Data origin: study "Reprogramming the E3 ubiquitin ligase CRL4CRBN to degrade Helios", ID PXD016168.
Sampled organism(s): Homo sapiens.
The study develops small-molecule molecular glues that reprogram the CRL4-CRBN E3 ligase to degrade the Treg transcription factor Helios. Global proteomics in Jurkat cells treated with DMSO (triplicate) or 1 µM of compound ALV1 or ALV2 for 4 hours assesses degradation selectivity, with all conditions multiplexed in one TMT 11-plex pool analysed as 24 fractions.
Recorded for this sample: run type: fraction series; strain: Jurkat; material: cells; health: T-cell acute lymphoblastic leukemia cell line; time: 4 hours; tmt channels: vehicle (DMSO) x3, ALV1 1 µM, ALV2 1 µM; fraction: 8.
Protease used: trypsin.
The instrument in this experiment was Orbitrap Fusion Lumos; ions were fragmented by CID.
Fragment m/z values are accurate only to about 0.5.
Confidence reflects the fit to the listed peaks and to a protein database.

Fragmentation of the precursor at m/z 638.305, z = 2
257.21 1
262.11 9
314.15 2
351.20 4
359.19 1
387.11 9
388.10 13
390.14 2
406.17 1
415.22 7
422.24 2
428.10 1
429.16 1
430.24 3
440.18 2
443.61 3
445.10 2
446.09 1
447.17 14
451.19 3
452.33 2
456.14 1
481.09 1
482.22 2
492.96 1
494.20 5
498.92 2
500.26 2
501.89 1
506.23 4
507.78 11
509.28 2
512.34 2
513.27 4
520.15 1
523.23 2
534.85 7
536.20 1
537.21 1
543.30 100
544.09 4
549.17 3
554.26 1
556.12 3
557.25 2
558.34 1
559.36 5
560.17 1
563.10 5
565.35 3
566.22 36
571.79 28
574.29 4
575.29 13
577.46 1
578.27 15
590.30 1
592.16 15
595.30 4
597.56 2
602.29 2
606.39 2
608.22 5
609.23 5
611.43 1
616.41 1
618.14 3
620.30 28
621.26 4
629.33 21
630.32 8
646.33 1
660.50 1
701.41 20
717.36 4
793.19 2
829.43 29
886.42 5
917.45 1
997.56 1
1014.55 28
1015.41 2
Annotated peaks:
mz,ion
829.43,b6+
1014.55,b8+
629.33,parent-H2O++
701.41,b5+
447.17,y5+
575.29,y6+
262.11,y3+
630.32,b4+
886.42,b7+
559.36,b3+
717.36,y8+
430.24,b2+
390.14,y4+
1015.41,b8+ iso1
560.17,b3+ iso1
Proposed sequence: [+229.1629]-EAEAAQGQAGD
Confidence: 0.99
Calculated monoisotopic mass: 1274.5942 Da | Cleavages seen: 7 of 10 | Measured neutral mass: 1274.595 Da | Termini: one end was not made by the enzyme | Order taken from the database: E1-A2, A9-D11